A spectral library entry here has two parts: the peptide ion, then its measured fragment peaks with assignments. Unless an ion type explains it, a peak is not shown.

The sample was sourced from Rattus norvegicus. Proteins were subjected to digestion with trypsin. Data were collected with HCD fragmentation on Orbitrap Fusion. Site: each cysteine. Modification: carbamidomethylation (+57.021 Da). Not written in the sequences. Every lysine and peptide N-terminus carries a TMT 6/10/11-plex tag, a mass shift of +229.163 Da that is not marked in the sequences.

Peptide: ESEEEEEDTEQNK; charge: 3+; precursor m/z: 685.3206
- 189.087 = 5 int(SE-CO)
- 199.071 = 15 int(SE-H2O)
- 203.102 = 9 int(TE-CO)
- 213.087 = 10 int(TE-H2O)
- 217.082 = 7 int(SE)
- 227.066 = 16 int(ED-H2O)
- 230.170 = 91 tag ion
- 231.097 = 11 int(TE)
- 241.082 = 40 int(EE-H2O)
- 245.076 = 5 int(ED)
- 259.092 = 17 int(EE)
- 331.218 = 9 a1
- 359.213 = 32 b1
- 376.276 = 67 y1
- 418.250 = 7 a2
- 446.245 = 19 b2
- 473.292 = 19 y2-NH3
- 490.319 = 98 y2
- 547.293 = 21 a3
- 557.277 = 4 b3-H2O
- 575.288 = 68 b3
- 600.367 = 6 y3-H2O
- 601.351 = 41 y3-NH3
- 618.377 = 56 y3
- 676.335 = 32 a4
- 704.330 = 100 b4
- 729.409 = 9 y4-H2O
- 730.398 = 5 y4-NH3
- 747.420 = 19 y4
- 805.378 = 31 a5
- 815.362 = 8 b5-H2O
- 833.372 = 97 b5
- 848.467 = 10 y5
- 934.420 = 22 a6
- 944.404 = 7 b6-H2O
- 962.415 = 65 b6
- 963.493 = 5 y6
- 1063.463 = 5 a7
- 1091.456 = 18 b7
- 1188.474 = 5 b8-H2O
- 1206.483 = 25 b8
- 1289.520 = 4 b9-H2O
- 1290.524 = 5 b9-H2O isotope
Reliability: secure

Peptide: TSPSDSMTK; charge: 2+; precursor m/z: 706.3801
- 230.170 = 100 tag ion
- 303.223 = 12 a1
- 331.218 = 21 b1
- 376.276 = 20 y1
- 387.152 = 4 int(SPSD)
- 390.255 = 11 a2
- 400.239 = 5 b2-H2O
- 418.250 = 14 b2
- 459.312 = 5 y2-H2O
- 477.323 = 11 y2
- 608.363 = 5 y3
- 695.395 = 23 y4
- 717.361 = 24 b5
- 804.393 = 6 b6
- 810.424 = 4 y5
- 897.453 = 5 y6
- 994.506 = 15 y7
- 1081.537 = 7 y8
Reliability: secure

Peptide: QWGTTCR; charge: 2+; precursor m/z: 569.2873
- 133.043 = 15 imm C(cam)
- 158.092 = 27 y1-NH3
- 159.092 = 15 imm W
- 175.119 = 63 y1
- 230.170 = 100 tag ion
- 262.086 = 14 int(TC)
- 318.123 = 45 y2-NH3
- 330.234 = 53 a1
- 335.150 = 15 y2
- 345.156 = 8 int(WGT)
- 358.229 = 92 b1
- 419.171 = 21 y3-NH3
- 436.198 = 10 y3
- 516.314 = 14 a2
- 537.245 = 7 y4
- 544.309 = 32 b2
- 560.283 = 8 prec-H2O++
- 560.775 = 7 prec-NH3++
- 577.241 = 11 y5-NH3
- 594.267 = 31 y5
- 601.331 = 53 b3
- 674.383 = 22 a4
- 684.368 = 17 b4-H2O
- 702.378 = 46 b4
- 763.320 = 18 y6-NH3
- 775.431 = 13 a5
- 780.346 = 59 y6
- 785.416 = 12 b5-H2O
- 803.426 = 17 b5
Reliability: secure